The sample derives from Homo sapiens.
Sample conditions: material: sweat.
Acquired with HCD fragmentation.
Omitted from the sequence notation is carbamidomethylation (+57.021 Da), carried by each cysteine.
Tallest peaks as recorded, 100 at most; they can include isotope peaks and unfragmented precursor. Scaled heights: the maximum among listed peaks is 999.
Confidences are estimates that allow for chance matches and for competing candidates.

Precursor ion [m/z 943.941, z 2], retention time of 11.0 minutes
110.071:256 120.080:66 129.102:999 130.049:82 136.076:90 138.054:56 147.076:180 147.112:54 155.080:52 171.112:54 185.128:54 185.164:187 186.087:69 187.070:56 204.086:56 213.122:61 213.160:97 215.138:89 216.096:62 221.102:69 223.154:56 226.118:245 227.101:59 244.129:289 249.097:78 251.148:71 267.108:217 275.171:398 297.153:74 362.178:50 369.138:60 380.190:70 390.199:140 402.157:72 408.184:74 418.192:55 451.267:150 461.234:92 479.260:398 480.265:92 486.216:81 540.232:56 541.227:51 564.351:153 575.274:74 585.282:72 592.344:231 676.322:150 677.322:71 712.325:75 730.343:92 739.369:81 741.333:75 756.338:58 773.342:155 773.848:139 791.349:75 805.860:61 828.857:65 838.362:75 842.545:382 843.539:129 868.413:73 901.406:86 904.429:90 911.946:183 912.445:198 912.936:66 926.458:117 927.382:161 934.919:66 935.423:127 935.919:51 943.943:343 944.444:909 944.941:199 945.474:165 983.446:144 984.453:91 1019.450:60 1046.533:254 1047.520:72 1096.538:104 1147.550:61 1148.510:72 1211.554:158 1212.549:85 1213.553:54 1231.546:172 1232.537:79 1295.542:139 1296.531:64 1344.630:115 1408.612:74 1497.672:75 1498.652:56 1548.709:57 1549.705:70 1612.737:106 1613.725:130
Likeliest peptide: VIEHIM[Oxidation]EDLDTNADKQ
Confidence: 99%
Molecular formula: C78H127N21O31S | Bond coverage: 14 of 15 | Protein's organism: Homo sapiens
Peak annotations: 110.071 -> imm(H), 130.049 -> y1-NH3, 147.076 -> y1, 185.164 -> a2, 213.160 -> b2, 275.171 -> y2, 362.178 -> IEH-H2O internal, 380.190 -> IEH internal, 390.199 -> y3, 402.157 -> DTNA internal, 451.267 -> a4, 461.234 -> y4, 479.260 -> b4, 480.265 -> b4 isotope, 564.351 -> a5, 575.274 -> y5, 592.344 -> b5, 676.322 -> y6, 677.322 -> y6 isotope, 739.369 -> b6, 773.342 -> y13²⁺, 773.848 -> y13²⁺ isotope, 791.349 -> y7, 828.857 -> y14-H2O²⁺, 868.413 -> b7, 904.429 -> y8, 911.946 -> precursor-CH4SO²⁺, 912.445 -> precursor-CH4SO²⁺ isotope, 934.919 -> precursor-H2O²⁺, 935.423 -> precursor-NH3²⁺, 935.919 -> precursor-NH3²⁺ isotope, 943.943 -> precursor²⁺, 983.446 -> b8, 984.453 -> b8 isotope, 1019.450 -> y9, 1096.538 -> b9, 1147.550 -> b10-CH4SO, 1148.510 -> y10, 1211.554 -> b10, 1212.549 -> b10 isotope, 1213.553 -> b10 2nd isotope, 1231.546 -> y11-CH4SO, 1295.542 -> y11, 1344.630 -> y12-CH4SO, 1408.612 -> y12, 1497.672 -> b13, 1548.709 -> b14-CH4SO, 1549.705 -> b14-CH4SO isotope, 1612.737 -> b14